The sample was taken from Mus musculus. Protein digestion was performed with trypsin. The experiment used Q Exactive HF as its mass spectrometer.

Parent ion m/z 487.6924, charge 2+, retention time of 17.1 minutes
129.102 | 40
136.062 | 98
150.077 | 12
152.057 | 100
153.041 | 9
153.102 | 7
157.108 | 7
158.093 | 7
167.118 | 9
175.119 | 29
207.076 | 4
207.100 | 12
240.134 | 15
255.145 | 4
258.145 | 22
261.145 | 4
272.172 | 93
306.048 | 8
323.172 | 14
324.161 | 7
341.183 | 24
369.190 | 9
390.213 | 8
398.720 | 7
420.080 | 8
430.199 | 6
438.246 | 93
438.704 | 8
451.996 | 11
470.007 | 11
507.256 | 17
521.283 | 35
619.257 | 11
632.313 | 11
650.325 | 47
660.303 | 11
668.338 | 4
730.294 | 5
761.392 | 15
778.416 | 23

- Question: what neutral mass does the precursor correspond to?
  It is 973.370 Da, since (m/z − 1.00728) × 2 gives that value.

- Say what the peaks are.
  175.119 -> y1+, 272.172 -> y2+, 258.145 -> b2+, 157.108 -> y1-H2O+, 158.093 -> y1-NH3+, 255.145 -> y2-NH3+, 438.246 -> y4-H3PO4+, 619.257 -> y5-H3PO4+, 240.134 -> b2-H2O+, 341.183 -> b3-H3PO4+, 438.704 -> prec-H3PO4++

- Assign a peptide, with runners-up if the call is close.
  KET(+79.97)PS(+79.97)PR (99%)

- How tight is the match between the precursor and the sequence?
  The expected m/z is 487.6908, making the error +3.2 ppm.